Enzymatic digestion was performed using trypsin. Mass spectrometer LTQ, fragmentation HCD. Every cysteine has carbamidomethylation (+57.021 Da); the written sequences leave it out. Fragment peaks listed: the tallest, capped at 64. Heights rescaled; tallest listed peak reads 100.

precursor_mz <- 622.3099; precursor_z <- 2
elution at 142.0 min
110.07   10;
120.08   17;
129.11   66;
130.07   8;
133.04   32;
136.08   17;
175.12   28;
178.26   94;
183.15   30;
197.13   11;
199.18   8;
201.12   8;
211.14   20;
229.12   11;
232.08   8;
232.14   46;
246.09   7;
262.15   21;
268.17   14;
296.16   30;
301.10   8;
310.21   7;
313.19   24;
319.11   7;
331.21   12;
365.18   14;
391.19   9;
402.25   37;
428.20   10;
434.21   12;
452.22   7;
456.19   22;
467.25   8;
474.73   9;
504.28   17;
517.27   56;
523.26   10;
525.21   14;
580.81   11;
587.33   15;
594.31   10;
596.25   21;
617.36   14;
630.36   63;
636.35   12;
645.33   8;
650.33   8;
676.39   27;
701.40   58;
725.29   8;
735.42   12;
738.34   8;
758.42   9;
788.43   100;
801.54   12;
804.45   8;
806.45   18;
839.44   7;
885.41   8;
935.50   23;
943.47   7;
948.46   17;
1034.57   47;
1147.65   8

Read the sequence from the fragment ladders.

Neutral mass 1242.605 Da (precursor m/z 622.3099, 2+).

With water plus a proton (19.018) as the starting point, the y ladder from the C-terminus reads:
y1 175.12: +156.10 = R
y2 232.14: +57.02 = G
y3 331.21: +99.07 = V
y4 402.25: +71.04 = A
y5 517.27: +115.02 = D
y6 630.36: +113.09 = L/I
y7 701.40: +71.04 = A
y8 788.43: +87.03 = S
y9 948.46: +160.03 = C(+57.02)
From: last y ion; to: whole peptide (MH+); difference: 295.15 = a stretch that the mass alone does not identify

b ladder, read from the N-terminal end, beginning with a proton (1.007):
b? 296.16: +295.15 = a stretch that the mass alone does not identify
b? 456.19: +160.03 = C(+57.02)

Result: (295.15 Da)CSALDAVGR, incomplete where a mass is shown. Read L as L or I.

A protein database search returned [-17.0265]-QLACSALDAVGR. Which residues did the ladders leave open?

[-17.0265]-QLA weighs 295.153, for the gap of 295.15.
Its calculated mass is 1242.603 Da, and the precursor gives 1242.605.

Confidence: 99%
Fragment assignments:
133.04	immonium C(cam)
175.12	y1
197.13	a2
201.12	int LD-28
229.12	int LD
232.08	int AC
232.14	y2
268.17	a3
296.16	b3
301.10	int ACS-18
319.11	int ACS
331.21	y3
402.25	y4
428.20	a4
456.19	b4
474.73	y9^2
517.27	y5
525.21	b5-18
596.25	b6-18
630.36	y6
701.40	y7
788.43	y8
948.46	y9